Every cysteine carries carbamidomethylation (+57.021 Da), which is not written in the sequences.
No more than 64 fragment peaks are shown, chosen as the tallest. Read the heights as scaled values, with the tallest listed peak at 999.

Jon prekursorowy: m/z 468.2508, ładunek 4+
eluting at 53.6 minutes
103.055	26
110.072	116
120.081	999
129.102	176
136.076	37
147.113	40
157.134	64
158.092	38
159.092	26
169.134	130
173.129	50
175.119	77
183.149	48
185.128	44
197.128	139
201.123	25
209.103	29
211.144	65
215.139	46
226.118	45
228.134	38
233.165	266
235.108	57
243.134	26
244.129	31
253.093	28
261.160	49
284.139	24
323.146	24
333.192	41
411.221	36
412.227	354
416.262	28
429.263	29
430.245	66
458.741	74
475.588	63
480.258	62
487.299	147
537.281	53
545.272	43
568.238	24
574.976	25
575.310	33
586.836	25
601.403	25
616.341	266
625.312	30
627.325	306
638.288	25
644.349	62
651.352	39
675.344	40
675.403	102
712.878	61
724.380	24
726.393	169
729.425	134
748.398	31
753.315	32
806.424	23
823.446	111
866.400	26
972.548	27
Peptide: FLNAHDSIDKLEAQLR, probability 99%
Mods: none | Theoretical neutral mass: 1868.9745 Da | Source protein: Telomerase protein component 1 (Tep1, P97499) | Location: 572-587 | Organism: Mus musculus | Precursor neutral mass: 1868.974 Da | Order not fixed by the main ion series: S7-I8, Q14-L15
Identified fragments:
103.055	26 "unassigned"
110.072	116 "immonium H"
120.081	999 "immonium F"
129.102	176 "unassigned"
136.076	37 "unassigned"
147.113	40 "unassigned"
157.134	64 "unassigned"
158.092	38 "y1-NH3+"
159.092	26 "unassigned"
169.134	130 "unassigned"
173.129	50 "internal SI-CO"
175.119	77 "y1+"
183.149	48 "unassigned"
185.128	44 "unassigned"
197.128	139 "unassigned"
201.123	25 "internal SI"
209.103	29 "internal AH"
211.144	65 "unassigned"
215.139	46 "internal LE-CO"
226.118	45 "unassigned"
228.134	38 "internal LN"
233.165	266 "a2+"
235.108	57 "unassigned"
243.134	26 "internal LE"
244.129	31 "internal DK"
253.093	28 "internal HD"
261.160	49 "b2+"
284.139	24 "unassigned"
323.146	24 "internal NAH"
333.192	41 "unassigned"
411.221	36 "unassigned"
412.227	354 "unassigned"
416.262	28 "y3+"
429.263	29 "y7++"
430.245	66 "unassigned"
458.741	74 "unassigned"
475.588	63 "y12+++"
480.258	62 "unassigned"
487.299	147 "y4+"
537.281	53 "y14+++"
545.272	43 "unassigned"
568.238	24 "unassigned"
574.976	25 "y15+++"
575.310	33 "y15+++ 13C"
586.836	25 "y10++"
601.403	25 "unassigned"
616.341	266 "y5+"
625.312	30 "unassigned"
627.325	306 "unassigned"
638.288	25 "unassigned"
644.349	62 "y11++"
651.352	39 "unassigned"
675.344	40 "unassigned"
675.403	102 "unassigned"
712.878	61 "y12++"
724.380	24 "unassigned"
726.393	169 "unassigned"
729.425	134 "y6+"
748.398	31 "y13++"
753.315	32 "unassigned"
806.424	23 "unassigned"
823.446	111 "unassigned"
866.400	26 "unassigned"
972.548	27 "y8+"
Looks chimeric with: IPVFSAFR/2 at m/z 468.77, with 211.14 b2+ | 480.26 y4+ | 627.33 y5+ | 726.39 y6+ | 823.45 y7+

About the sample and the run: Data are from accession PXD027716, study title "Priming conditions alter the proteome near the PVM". The sample analysed here came from Mus musculus. Enzymatic digestion was performed using trypsin. Acquired on Q Exactive HF with HCD.